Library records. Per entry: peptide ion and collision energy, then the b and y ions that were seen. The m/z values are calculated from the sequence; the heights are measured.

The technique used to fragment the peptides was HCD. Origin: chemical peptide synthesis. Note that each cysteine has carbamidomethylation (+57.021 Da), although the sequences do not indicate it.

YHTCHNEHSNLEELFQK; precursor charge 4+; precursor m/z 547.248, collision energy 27
(147.113, 16) y1, (211.624, 2) y3²⁺, (268.166, 7) y4²⁺, (275.171, 13) y2, (301.130, 27) b2
(332.687, 2) y5²⁺, (350.137, 5) b5²⁺, (360.475, 1) b8³⁺, (389.486, 4) b9³⁺, (402.177, 3) b3
(407.158, 3) b6²⁺, (422.240, 49) y3, (427.500, 54) b10³⁺, (453.750, 5) y7²⁺, (465.195, 19) b11³⁺
(471.680, 1) b7²⁺, (508.209, 33) b12³⁺, (535.324, 48) y4, (540.209, 14) b8²⁺, (542.262, 2) y13³⁺
(551.223, 15) b13³⁺, (562.208, 2) b4, (583.725, 9) b9²⁺, (588.918, 2) b14³⁺, (595.606, 1) y14³⁺
(622.817, 7) y10²⁺, (629.288, 18) y15³⁺, (640.747, 100) b10²⁺, (664.366, 90) y5, (674.974, 11) y16³⁺
(697.289, 55) b11²⁺, (744.360, 3) y12²⁺, (761.810, 36) b12²⁺, (793.409, 43) y6, (812.889, 2) y13²⁺
(826.331, 41) b13²⁺, (882.873, 10) b14²⁺, (906.493, 10) y7, (942.352, 2) b7, (1020.536, 1) y8
(1079.411, 1) b8

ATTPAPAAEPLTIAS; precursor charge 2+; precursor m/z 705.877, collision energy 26
(106.050, 21) y1, (173.092, 16) b2, (177.087, 98) y2, (274.140, 19) b3, (290.171, 26) y3
(442.230, 70) b5, (601.356, 100) y6, (681.357, 28) b8, (730.398, 27) y7, (810.399, 61) b9
(969.525, 56) y10, (1020.536, 32) b11, (1121.584, 100) b12, (1137.615, 20) y12, (1234.668, 15) b13

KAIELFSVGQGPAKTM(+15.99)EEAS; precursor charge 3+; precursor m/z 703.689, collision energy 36
(106.050, 100) y1, (177.087, 100) y2, (200.139, 23) b2, (313.223, 31) b3, (395.229, 15) b7²⁺
(442.266, 39) b4, (490.224, 7) y9²⁺, (555.350, 78) b5, (565.814, 18) b11²⁺, (702.419, 67) b6
(764.430, 16) b15²⁺, (789.451, 98) b7, (888.519, 73) b8, (902.469, 19) b17²⁺, (945.540, 32) b9
(966.990, 12) b18²⁺, (979.440, 26) y9, (1036.462, 16) y10, (1073.599, 15) b10, (1130.620, 11) b11

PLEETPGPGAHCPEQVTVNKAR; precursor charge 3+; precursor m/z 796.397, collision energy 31
(175.119, 5) y1, (211.144, 26) b2, (294.185, 4) y5²⁺, (340.187, 14) b3, (469.229, 18) b4
(570.277, 12) b5, (587.362, 3) y5, (623.780, 4) b12²⁺, (651.335, 6) y11²⁺, (688.410, 8) y6
(719.865, 6) y12²⁺, (800.857, 32) b15²⁺, (832.420, 14) y15²⁺, (860.931, 16) y16²⁺, (909.457, 100) y17²⁺
(915.537, 5) y8, (959.981, 13) y18²⁺, (1024.503, 13) y19²⁺, (1086.521, 4) b11, (1089.024, 22) y20²⁺
(1141.632, 23) y10, (1145.566, 9) y21²⁺, (1301.663, 8) y11, (1438.722, 6) y12

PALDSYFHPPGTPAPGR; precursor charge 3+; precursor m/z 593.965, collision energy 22
(169.097, 43) b2, (249.145, 4) y5²⁺, (282.181, 19) b3, (329.193, 4) y3, (397.208, 16) b4
(425.233, 100) y9²⁺, (466.219, 21) b8²⁺, (484.240, 4) b5, (493.762, 7) y10²⁺, (497.283, 10) y5
(514.745, 8) b9²⁺, (567.296, 8) y11²⁺, (647.304, 4) b6, (648.828, 9) y12²⁺, (692.344, 46) y13²⁺
(726.351, 5) b14²⁺, (749.857, 44) y14²⁺, (752.405, 15) y8, (794.372, 7) b7, (806.399, 80) y15²⁺
(841.918, 32) y16²⁺, (849.458, 16) y9, (931.431, 23) b8

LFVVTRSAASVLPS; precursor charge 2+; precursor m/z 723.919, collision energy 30
(106.050, 1) y1, (203.103, 100) y2, (261.160, 7) b2, (316.187, 9) y3, (360.228, 3) b3
(437.761, 1) b8²⁺, (473.279, 2) b9²⁺, (516.795, 3) b10²⁺, (671.398, 2) b13²⁺, (716.445, 1) b6
(874.515, 2) b8, (945.552, 4) b9, (988.542, 1) y10, (1032.584, 10) b10, (1087.611, 1) y11
(1131.652, 28) b11, (1186.679, 1) y12, (1244.736, 51) b12

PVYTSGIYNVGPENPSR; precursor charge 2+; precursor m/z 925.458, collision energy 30
(175.119, 11) y1, (197.128, 84) b2, (359.204, 30) y3, (360.192, 41) b3, (461.239, 16) b4
(473.247, 26) y4, (548.271, 6) b5, (605.293, 14) b6, (699.342, 29) y6, (718.377, 13) b7
(756.363, 100) y7, (855.432, 26) y8, (881.440, 7) b8, (969.475, 45) y9, (995.483, 7) b9
(1094.552, 10) b10, (1132.538, 70) y10, (1245.622, 13) y11, (1302.644, 44) y12, (1389.676, 39) y13
(1490.723, 38) y14, (1491.711, 33) b14, (1653.787, 26) y15

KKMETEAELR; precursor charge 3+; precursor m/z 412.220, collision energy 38
(129.102, 67) b2²⁺, (175.119, 100) y1, (257.197, 4) b2, (288.203, 64) y2, (388.238, 5) b3
(417.246, 57) y3, (488.283, 88) y4, (517.280, 4) b4, (617.325, 20) y5, (618.328, 11) b5
(718.373, 4) y6

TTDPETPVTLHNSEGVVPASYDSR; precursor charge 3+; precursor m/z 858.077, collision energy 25
(203.103, 11) b2, (262.151, 10) y2, (318.130, 11) b3, (398.185, 7) y7²⁺, (645.273, 12) b6
(795.363, 100) y7, (839.900, 30) b16²⁺, (889.434, 13) b17²⁺, (894.432, 10) y8, (964.479, 89) y18²⁺
(1015.003, 28) y19²⁺, (1050.521, 9) y10, (1128.051, 100) y21²⁺, (1185.564, 55) y22²⁺